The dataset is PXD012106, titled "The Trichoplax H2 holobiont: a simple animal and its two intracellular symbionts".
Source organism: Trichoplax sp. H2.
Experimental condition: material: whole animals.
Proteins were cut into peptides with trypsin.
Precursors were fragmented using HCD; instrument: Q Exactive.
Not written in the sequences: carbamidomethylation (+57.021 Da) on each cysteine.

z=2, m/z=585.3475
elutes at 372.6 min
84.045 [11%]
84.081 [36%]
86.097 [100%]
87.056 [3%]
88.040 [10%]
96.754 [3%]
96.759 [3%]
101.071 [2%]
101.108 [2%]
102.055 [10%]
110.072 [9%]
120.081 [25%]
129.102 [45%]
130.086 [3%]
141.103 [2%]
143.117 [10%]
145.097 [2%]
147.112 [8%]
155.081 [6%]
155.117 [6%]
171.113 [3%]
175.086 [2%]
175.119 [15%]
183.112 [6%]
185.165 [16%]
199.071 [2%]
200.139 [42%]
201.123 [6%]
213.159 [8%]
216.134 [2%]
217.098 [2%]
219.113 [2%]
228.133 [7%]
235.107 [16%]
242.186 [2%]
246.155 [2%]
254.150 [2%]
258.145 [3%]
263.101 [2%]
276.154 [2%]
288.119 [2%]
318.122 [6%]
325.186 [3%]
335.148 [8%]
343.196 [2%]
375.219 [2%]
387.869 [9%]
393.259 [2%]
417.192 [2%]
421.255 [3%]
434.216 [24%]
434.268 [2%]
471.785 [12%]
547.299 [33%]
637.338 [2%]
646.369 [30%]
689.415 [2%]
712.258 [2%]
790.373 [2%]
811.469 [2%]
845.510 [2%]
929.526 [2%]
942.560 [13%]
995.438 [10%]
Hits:
#1 NLPGVAALSSKL - 0.90
Elemental formula: C52H92N14O16 | Calculated monoisotopic mass: 1168.6816 Da | Error: -1.0 ppm | Explained intensity: 37% | Bonds covered: 3 of 11 | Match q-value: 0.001 | Source protein: Phosphoglycerate kinase (TRIADDRAFT_63295, B3RX85) | Measured neutral mass: 1168.680 Da | Residues the ladder does not order: N1-L2, G4-V5, A6-L12
Fragment ions:
86.097 → imm L/I
200.139 → a2
84.081 → imm K-NH3
942.560 → y10
471.785 → y10²⁺
228.133 → b2
325.186 → b3
87.056 → a1
689.415 → y7
101.108 → imm K
254.150 → int. PGV
242.186 → y2-H2O
845.510 → y9
343.196 → int. AALS